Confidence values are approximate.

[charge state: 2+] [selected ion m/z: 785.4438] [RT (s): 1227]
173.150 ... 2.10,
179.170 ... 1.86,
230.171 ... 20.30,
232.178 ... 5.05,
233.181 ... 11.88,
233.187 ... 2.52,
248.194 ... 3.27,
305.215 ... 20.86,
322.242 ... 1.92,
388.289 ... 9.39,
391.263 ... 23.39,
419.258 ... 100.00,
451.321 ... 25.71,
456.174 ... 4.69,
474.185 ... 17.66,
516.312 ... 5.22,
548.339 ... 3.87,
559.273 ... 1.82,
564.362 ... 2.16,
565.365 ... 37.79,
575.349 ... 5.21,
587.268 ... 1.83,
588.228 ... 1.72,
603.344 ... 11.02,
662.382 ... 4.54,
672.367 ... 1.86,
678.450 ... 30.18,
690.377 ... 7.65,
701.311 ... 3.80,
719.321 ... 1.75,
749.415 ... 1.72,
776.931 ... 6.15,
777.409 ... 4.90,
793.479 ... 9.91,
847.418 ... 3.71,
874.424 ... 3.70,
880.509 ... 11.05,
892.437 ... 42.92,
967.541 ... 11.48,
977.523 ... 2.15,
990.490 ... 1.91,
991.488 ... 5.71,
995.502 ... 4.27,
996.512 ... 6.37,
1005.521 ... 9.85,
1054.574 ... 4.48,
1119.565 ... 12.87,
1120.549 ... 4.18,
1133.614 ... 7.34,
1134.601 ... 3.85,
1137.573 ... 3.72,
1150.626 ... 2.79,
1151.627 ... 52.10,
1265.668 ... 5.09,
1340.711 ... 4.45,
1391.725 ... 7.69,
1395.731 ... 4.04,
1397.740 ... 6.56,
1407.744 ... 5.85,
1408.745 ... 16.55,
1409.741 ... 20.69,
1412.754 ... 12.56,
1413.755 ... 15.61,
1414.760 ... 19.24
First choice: [TMTpro]-NPSSSDINK[TMTpro] - 0.99
Molecular formula: C54[13C]14H114N14[15N]4O23
Theoretical neutral mass: 1568.8655 Da
Matched intensity: 68%
Bond coverage: 8 of 8
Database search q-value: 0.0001
Source protein: Apolipoprotein B-100 (Apob, E9Q414)
Organism: Mus musculus
Observed mass: 1568.873 Da
Order not fixed by the main ion series: none
Fragment annotation: 305.215 -> tag ion; 391.263 -> a1; 419.258 -> b1; 451.321 -> y1; 474.185 -> PSSSD internal; 516.312 -> b2; 548.339 -> y2-NH3; 565.365 -> y2; 575.349 -> a3; 587.268 -> PSSSDI internal; 603.344 -> b3; 662.382 -> a4; 672.367 -> b4-H2O; 678.450 -> y3; 690.377 -> b4; 749.415 -> a5; 776.931 -> p-NH3++; 777.409 -> b5; 793.479 -> y4; 874.424 -> b6-H2O; 880.509 -> y5; 892.437 -> b6; 967.541 -> y6; 977.523 -> a7; 1005.521 -> b7; 1054.574 -> y7; 1119.565 -> b8; 1133.614 -> y8-H2O; 1134.601 -> y8-NH3; 1151.627 -> y8

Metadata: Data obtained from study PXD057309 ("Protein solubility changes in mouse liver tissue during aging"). Organism of origin: Mus musculus. Sample conditions: run type: fraction series; material: liver; fraction: 31. Enzymatic digestion was performed using trypsin. Peptides were fragmented with HCD and the spectra were recorded on Orbitrap Exploris 480.